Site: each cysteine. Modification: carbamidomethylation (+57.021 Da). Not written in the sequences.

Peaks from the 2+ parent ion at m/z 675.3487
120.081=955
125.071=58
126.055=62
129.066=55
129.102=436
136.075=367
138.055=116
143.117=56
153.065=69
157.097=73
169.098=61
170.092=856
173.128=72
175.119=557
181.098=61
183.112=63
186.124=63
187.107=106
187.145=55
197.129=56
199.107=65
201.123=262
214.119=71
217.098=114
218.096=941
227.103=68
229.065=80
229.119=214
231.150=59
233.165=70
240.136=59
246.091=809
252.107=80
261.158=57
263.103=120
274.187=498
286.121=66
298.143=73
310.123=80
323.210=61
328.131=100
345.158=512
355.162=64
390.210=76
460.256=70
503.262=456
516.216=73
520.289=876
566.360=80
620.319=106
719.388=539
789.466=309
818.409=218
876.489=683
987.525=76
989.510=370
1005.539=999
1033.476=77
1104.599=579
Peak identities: y1 175.119, y4 520.289, y7 789.466, y8 876.489, y9 1005.539, y10 1104.599, b2 246.091, b3 345.158, y4-NH3 503.262, y9-H2O 987.525, b2-NH3 229.065, b3-NH3 328.131, a2 218.096, internal GV-CO 129.102, internal GV 157.097, internal SL-CO 173.128, internal PT-H2O 181.098, internal SL-H2O 183.112, internal VP 197.129, internal PT 199.107, internal SL 201.123, internal VE 229.119, immonium F 120.081
Possible peptides:
  NMVESLGVPTFR	near certain
Calculated mass: 1348.6809 Da
Precursor error: +1.4 ppm
Cleavages seen: 6 of 11
Order not fixed by the main ion series: N1-M2, L6-V8, P9-F11

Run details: Sample organism: Arabidopsis thaliana. Digestion of the proteins employed trypsin. Setup: Q Exactive HF, HCD.